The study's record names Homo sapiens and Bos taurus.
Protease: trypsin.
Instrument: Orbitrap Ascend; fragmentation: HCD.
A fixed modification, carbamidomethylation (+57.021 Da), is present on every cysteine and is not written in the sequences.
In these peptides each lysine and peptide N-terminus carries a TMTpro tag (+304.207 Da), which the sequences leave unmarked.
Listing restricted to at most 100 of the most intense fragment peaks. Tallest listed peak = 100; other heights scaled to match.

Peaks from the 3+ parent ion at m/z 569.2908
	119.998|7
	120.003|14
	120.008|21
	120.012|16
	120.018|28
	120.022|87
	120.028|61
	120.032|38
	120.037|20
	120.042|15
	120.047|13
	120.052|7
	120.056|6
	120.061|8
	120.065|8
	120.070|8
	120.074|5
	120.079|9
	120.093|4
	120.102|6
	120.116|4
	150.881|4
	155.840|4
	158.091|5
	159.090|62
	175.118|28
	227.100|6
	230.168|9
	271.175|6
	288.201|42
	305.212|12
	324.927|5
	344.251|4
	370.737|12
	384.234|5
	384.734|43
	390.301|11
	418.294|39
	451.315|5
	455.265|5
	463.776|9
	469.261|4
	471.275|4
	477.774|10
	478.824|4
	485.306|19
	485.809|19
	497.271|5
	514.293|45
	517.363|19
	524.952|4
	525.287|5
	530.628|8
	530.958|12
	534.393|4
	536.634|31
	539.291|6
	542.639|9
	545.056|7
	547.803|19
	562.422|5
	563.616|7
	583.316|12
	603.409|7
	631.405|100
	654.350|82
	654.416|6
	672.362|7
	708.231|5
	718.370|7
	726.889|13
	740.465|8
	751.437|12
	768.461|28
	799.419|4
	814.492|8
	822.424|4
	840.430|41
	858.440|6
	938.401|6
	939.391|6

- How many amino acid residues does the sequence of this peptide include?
  11 residues.

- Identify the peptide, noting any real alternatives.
  IVNHWAS(+79.97)PELR
Estimated probability: 0.99

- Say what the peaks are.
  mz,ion
158.091,y1-NH3
159.090,W immonium
175.118,y1
227.100,internal PE
271.175,y2-NH3
288.201,y2
305.212,cleaved tag
384.734,b4^2+
390.301,a1
418.294,b1
469.261,b5-NH3^2+
477.774,b5^2+
497.271,y4-NH3
514.293,y4
517.363,b2
536.634,precursor-H3PO4^3+
547.803,b7-H3PO4^2+
563.616,precursor-NH3^3+
583.316,y5-H3PO4
603.409,a3
631.405,b3
654.350,y6-H3PO4
740.465,a4
751.437,b4-NH3
768.461,b4
840.430,y7-H3PO4
938.401,y7

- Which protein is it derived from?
  Protein transport protein Sec16A (SEC16A, O15027, Homo sapiens), residues 308 to 318.

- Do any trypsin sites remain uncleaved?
  No missed sites.

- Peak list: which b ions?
  b1, b2, b3, b4 and b5.

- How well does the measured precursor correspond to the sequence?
  Calculated m/z 569.2964 implies an error of -9.8 ppm.